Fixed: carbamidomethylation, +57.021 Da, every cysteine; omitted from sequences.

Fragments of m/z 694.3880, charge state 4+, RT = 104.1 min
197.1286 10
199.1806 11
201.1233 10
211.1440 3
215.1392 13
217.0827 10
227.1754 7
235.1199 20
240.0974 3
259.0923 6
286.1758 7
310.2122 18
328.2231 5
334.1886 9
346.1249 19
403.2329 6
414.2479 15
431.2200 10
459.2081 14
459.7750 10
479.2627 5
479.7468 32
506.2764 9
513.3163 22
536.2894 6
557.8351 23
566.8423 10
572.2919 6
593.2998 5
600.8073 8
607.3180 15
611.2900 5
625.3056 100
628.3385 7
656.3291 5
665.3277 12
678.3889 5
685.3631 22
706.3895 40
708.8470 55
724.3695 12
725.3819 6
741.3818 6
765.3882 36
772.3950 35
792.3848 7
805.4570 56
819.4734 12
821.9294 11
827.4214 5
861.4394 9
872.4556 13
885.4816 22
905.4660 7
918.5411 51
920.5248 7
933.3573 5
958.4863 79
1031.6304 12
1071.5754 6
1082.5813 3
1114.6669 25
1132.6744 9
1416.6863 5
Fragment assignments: 197.1286 = int VP; 199.1806 = int LL-28; 201.1233 = int LS; 211.1440 = int LP; 215.1392 = int LT; 217.0827 = int SE; 227.1754 = int LL; 235.1199 = int PH; 259.0923 = int EE; 310.2122 = int LLT-18; 328.2231 = int LLT; 334.1886 = int PHV; 346.1249 = int SEE; 403.2329 = b7^2; 431.2200 = y7^2; 459.2081 = int LSEE; 459.7750 = b8^2; 479.2627 = b4; 479.7468 = y8^2; 536.2894 = y9^2; 557.8351 = b10-18^2; 566.8423 = b10^2; 600.8073 = y10^2; 607.3180 = b5; 625.3056 = y5; 656.3291 = y11-18^2; 665.3277 = y11^2; 678.3889 = a6; 706.3895 = b6; 708.8470 = y12^2; 724.3695 = y6; 765.3882 = y13^2; 805.4570 = b7; 821.9294 = y14^2; 861.4394 = y7; 872.4556 = y15^2; 918.5411 = b8; 958.4863 = y8; 1031.6304 = b9; 1071.5754 = y9; 1114.6669 = b10-18; 1132.6744 = b10; 1416.6863 = y12
Candidates, best first:
#1 VLHEQVVLLTILSEELPHVPHSER 99%
Mods: none
Molecular formula: C125H204N34O37
Calculated monoisotopic mass: 2773.5127 Da
Mass error: +3.7 ppm
Explained intensity: 79%
Backbone bonds with an ion: 16 of 23
Protein: Probable potassium transport system protein Kup (kup, Q1DFF8)
Position in protein: 531-554
Organism: Myxococcus xanthus
Stretches of unproven order: V1-E4, P20-R24
Another precursor seems to contribute: SVVEGAGAVGLAALLSGDVPAAR (3+), giving 286.1758 = b3; 414.2479 = y4; 513.3163 = y5; 628.3385 = y6; 685.3631 = y7; 772.3950 = y8; 827.4214 = b10; 885.4816 = y9; 1082.5813 = b13

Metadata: Organism: Myxococcus xanthus DK 1622. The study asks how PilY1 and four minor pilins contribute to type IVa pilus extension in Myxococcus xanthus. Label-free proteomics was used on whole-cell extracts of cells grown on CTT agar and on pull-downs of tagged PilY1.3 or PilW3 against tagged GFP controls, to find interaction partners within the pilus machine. Sample conditions: strain: DK1622 derivative. Enzymatic digestion was performed using trypsin. The spectra were recorded on Q Exactive.